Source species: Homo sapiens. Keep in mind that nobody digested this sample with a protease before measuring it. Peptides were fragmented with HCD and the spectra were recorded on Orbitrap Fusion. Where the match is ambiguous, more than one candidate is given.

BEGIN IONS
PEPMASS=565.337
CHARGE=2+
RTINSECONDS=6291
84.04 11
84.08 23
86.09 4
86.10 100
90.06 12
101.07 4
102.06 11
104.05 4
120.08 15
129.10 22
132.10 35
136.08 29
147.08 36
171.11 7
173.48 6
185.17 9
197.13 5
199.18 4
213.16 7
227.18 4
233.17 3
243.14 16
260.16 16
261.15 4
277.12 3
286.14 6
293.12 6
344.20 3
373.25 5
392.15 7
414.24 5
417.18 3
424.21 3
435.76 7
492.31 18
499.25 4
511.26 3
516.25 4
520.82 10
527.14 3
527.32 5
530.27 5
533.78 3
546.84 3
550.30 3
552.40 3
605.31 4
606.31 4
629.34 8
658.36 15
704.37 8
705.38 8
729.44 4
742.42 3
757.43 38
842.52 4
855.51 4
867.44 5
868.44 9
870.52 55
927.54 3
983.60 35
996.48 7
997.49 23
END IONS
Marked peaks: {"y1 +A": 90.06, "y2 +G": 147.08, "y3 +L": 260.16, "y4 +L": 373.25, "b4": 414.24, "b5 +L": 527.32, "b6 +M": 658.36, "b7 +V": 757.43, "b8 +L": 870.52, "b8^2": 435.76, "b9 +L": 983.60, "b9^2": 492.31, "b10^2 +G": 520.82, "a7": 729.44, "a8": 842.52, "LG internal": 171.11, "VL-CO internal": 185.17, "LL-CO internal": 199.18, "VL internal": 213.16, "LL internal": 227.18, "LGD internal": 286.14, "LMV internal": 344.20, "GDLM internal": 417.18, "Imm-K-NH3": 84.08, "Imm-L/I": 86.10, "Imm-M": 104.05}
Best candidate: KLGDLMVLLGA - 99%
Calculated monoisotopic mass: 1128.6577 Da
Intensity explained: 59%
Backbone bonds with an ion: 7 of 10
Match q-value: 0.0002
Measured neutral mass: 1128.659 Da